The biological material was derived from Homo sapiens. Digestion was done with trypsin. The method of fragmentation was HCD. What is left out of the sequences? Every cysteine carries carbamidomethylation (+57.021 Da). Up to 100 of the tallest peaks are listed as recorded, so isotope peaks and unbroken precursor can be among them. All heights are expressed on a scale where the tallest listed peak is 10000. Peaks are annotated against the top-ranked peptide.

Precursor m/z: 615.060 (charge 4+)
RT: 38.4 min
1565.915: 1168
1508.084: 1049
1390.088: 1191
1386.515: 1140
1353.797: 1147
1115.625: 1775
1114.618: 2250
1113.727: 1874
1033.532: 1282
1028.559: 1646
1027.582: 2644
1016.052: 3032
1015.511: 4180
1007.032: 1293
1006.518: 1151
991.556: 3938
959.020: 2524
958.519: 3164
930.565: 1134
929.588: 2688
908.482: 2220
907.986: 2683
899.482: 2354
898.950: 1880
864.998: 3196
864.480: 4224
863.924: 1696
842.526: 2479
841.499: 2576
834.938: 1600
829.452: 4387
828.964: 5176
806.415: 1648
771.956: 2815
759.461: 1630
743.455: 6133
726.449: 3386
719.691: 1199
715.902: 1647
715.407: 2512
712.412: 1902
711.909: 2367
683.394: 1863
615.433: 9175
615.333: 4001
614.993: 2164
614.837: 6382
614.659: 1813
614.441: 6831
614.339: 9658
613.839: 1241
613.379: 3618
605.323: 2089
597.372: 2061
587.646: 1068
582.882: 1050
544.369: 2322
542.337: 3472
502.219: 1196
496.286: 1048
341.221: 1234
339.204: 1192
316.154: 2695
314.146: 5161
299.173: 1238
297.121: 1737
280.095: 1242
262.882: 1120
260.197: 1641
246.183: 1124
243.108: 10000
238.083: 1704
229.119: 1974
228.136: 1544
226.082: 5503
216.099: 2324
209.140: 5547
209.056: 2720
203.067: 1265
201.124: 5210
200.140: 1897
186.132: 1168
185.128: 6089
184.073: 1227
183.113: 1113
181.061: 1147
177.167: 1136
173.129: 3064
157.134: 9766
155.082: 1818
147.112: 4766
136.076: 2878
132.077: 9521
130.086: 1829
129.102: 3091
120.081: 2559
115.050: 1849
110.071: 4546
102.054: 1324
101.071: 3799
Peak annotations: {"147.112": "y1 +K", "544.369": "y4 +LQR", "743.455": "y6 +QA", "842.526": "y7 +V", "683.394": "y12^2+", "711.909": "y13^2+ +G", "1015.511": "y18^2+", "243.108": "b2 +NQ", "314.146": "b3 +A", "129.102": "y1-H2O", "130.086": "y1-NH3", "898.950": "y16-H2O^2+", "1006.518": "y18-H2O^2+", "226.082": "b2-NH3", "297.121": "b3-NH3", "299.173": "int(ALN)", "101.071": "immonium Q", "110.071": "immonium H", "136.076": "immonium Y", "712.412": "y13^2+ isotope"}
Putative peptide: NQALNTDNYGHDLASVQALQRK via the M+1 peak
ID confidence: 75%
Lower-ranked matches: NQALN[+0.9840]TDNYGHDLASVQALQRK - 10%; NQALNTDN[+0.9840]YGHDLASVQALQRK - 5%
Protein's organism: Homo sapiens